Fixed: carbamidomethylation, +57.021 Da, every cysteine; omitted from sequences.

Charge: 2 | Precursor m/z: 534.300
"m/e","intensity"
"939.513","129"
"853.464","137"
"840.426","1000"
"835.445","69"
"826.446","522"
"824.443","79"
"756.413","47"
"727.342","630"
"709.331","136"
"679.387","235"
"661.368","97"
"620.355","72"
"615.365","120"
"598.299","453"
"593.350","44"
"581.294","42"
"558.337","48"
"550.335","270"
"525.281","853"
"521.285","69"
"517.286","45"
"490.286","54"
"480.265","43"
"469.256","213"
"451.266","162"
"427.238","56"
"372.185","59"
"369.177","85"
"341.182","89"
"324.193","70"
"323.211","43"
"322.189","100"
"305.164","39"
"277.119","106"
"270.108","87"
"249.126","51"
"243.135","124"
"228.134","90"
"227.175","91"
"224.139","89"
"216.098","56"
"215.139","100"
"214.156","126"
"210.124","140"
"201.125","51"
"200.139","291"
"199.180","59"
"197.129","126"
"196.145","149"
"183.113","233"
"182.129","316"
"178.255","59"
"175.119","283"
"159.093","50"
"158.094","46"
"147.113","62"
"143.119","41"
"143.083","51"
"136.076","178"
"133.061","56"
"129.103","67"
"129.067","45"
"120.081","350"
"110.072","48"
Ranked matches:
#1 QLFEVYLR: 99%
Elemental formula: C51H78N12O13
Theoretical neutral mass: 1066.5811 Da
Explained intensity: 22%
Cleavages seen: 4 of 7
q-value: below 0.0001
Stretches of unproven order: Q1-L2, F3-E4, Y6-L7
Peak labels:
- y6+, 826.45
- F immonium, 120.08
- y1+, 175.12
- y4+, 550.34
- Y immonium, 136.08
- y3+, 451.27
- a2+, 214.16
- y5-H2O+, 661.37
- b2-H2O+, 224.14
- y1-NH3+, 158.09
Further peaks fit a co-eluting peptide: QVLEEFFR/2 at m/z 534.28, with b2+ 228.13, y2+ 322.19, y3+ 469.26, y4+ 598.30, y5+ 727.34, y6+ 840.43

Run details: The origin of the sample is Moorella thermoacetica ATCC 39073. Recorded for this sample: strain: ATCC 39073. The proteins had been digested by trypsin. MS instrument: Orbitrap Fusion Lumos | fragmentation: HCD.